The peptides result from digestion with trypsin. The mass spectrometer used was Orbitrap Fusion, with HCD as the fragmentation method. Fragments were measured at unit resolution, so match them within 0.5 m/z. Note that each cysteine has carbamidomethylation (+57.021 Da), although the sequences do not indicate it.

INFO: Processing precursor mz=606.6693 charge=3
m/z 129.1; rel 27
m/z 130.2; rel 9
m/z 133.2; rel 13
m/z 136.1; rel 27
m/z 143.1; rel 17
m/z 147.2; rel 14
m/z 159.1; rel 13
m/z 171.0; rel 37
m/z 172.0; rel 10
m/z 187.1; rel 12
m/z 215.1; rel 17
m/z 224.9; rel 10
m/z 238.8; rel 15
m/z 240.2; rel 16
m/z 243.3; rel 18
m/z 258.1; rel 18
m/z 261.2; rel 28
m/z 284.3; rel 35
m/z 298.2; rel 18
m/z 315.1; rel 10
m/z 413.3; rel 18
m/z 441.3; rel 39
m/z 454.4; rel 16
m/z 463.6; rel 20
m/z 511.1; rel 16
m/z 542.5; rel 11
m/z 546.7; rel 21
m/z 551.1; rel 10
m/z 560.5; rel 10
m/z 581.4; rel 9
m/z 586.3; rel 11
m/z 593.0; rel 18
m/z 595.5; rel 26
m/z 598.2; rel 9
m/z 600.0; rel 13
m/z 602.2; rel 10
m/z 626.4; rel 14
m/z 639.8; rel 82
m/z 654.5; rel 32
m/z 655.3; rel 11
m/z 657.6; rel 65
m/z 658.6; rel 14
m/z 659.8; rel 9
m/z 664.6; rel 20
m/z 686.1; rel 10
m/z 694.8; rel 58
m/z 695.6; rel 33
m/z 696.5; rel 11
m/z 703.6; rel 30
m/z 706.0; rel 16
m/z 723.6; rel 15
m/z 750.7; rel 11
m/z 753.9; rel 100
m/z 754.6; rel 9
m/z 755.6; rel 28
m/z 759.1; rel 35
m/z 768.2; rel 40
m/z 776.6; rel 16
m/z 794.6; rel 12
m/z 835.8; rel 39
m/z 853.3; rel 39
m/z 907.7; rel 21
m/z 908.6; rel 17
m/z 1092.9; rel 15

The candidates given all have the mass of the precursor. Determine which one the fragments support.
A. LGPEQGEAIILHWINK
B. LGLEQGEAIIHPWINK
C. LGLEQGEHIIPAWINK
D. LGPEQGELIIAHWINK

LGLEQGEAIIHPWINK, listed as B. Tally of matched b and y ions: 5 for A, 18 for B, 12 for C and 7 for D.

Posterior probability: 99%
Assignments: [(147.2, "y1"), (261.2, "y2"), (560.5, "y4"), (657.6, "y5"), (794.6, "y6"), (907.7, "y7"), (454.4, "y7^2"), (511.1, "y8^2"), (546.7, "y9^2"), (639.8, "y11^2"), (703.6, "y12^2"), (768.2, "y13^2"), (853.3, "y15^2"), (171.0, "b2"), (284.3, "b3"), (413.3, "b4"), (598.2, "b6"), (129.1, "y1-H2O"), (243.3, "y2-H2O"), (581.4, "b11^2 or b6-NH3"), (159.1, "immonium W"), (658.6, "y5 isotope")]